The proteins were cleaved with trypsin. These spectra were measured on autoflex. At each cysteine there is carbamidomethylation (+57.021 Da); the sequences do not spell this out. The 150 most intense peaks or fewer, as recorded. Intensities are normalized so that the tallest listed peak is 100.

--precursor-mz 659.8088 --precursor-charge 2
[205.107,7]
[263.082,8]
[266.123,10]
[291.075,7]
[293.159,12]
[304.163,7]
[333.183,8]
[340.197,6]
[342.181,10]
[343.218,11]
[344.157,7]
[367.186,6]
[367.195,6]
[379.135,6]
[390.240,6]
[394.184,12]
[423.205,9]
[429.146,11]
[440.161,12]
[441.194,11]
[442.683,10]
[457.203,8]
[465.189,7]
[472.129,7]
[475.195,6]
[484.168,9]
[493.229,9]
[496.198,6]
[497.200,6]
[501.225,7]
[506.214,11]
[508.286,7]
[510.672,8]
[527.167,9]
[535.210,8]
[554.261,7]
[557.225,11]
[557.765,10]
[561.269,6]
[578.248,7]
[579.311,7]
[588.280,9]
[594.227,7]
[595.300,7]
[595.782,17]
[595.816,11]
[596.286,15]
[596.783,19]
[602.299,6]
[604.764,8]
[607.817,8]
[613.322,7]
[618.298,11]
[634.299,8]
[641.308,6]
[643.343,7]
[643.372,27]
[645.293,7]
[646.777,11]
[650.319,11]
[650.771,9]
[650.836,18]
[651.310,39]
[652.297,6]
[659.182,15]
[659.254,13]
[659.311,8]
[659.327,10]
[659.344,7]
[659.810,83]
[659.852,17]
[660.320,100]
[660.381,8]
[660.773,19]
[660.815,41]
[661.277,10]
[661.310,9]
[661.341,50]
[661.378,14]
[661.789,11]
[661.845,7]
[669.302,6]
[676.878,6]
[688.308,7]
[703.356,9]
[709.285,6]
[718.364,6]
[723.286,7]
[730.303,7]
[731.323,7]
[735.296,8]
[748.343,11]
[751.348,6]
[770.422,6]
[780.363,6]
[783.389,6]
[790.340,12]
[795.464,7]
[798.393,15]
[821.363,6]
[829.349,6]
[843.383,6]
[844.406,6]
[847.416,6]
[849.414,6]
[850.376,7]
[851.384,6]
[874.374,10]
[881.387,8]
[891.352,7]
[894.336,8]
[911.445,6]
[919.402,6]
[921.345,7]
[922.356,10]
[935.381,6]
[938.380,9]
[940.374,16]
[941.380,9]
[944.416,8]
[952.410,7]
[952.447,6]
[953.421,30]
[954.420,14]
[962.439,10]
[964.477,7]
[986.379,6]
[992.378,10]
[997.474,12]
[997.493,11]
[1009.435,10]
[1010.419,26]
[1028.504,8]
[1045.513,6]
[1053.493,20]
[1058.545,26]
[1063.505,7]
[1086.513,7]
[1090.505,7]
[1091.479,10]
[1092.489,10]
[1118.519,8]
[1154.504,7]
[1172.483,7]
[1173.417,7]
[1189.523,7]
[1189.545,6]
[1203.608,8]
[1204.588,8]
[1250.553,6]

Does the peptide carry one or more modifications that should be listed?
No reportable modification.

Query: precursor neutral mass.
Multiplying (m/z − 1.00728) by 2 gives a neutral mass of 1317.603 Da.

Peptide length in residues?
The peptide is 13 residues long.

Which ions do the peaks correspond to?
266.123 is b3, 367.195 is y3, 394.184 is b5, 441.194 is b9^2+, 578.248 is b12-17^2+, 595.782 is y11^2+, 596.286 is y11^2+ isotope, 596.783 is y11^2+ 2nd isotope, 641.308 is a7, 650.319 is y6, 651.310 is p-17^2+, 659.810 is p^2+, 669.302 is b7, 748.343 is b8-18, 780.363 is y7-17, 881.387 is b9, 935.381 is b10-17, 952.410 is b10, 1053.493 is y10, 1154.504 is b12-18

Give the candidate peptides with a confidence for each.
GAHGAQFPDAYGK, probability 0.95

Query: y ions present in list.
y3, y6, y10 and y11.

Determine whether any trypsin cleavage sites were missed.
It has none.

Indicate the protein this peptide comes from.
Transmembrane protein 256 (TMEM256, Q8N2U0), residues 26 to 38.